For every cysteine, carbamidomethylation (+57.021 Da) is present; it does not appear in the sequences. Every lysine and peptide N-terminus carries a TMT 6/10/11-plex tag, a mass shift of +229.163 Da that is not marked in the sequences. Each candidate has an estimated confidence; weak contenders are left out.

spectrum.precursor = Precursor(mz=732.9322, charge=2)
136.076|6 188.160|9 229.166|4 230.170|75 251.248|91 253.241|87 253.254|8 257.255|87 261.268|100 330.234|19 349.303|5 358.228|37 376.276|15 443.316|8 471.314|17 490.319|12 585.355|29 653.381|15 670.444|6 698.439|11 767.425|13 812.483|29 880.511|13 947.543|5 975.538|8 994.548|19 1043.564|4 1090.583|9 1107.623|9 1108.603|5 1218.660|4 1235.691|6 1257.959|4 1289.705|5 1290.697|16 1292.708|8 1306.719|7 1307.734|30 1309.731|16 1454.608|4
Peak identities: 376.276 y1 +K; 490.319 y2 +N; 653.381 y3 +Y; 767.425 y4 +N; 880.511 y5 +L; 994.548 y6 +N; 358.228 b1 +Q; 471.314 b2 +L; 585.355 b3 +N; 698.439 b4 +L; 812.483 b5 +N; 975.538 b6 +Y; 330.234 a1; 443.316 a2; 670.444 a4; 136.076 Imm-Y; 230.170 whole tag
Call: QLNLNYNK, very strong, 99%
Calculated mass: 1463.8502 Da | Precursor mass error: -0.2 ppm | Intensity explained: 39% | Bond coverage: 7 of 7 | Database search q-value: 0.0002 | Source protein: Spectrin beta (MGAL_10B018928, A0A8B6F9T9) | Species: Mytilus galloprovincialis | Precursor neutral mass: 1463.850 Da | Residues the ladder does not order: none

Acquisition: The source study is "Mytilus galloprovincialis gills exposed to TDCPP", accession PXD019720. Taxonomy: Mytilus galloprovincialis. Recorded for this sample: run type: fraction series; material: gills; mixed conditions: control, solvent control (acetone) and TDCPP 10 µg/L at 7 and 28 days; extract: high pH reversed-phase peptide fraction; fraction: fraction 6. The sample was digested using trypsin. Instrument | LTQ Orbitrap Elite.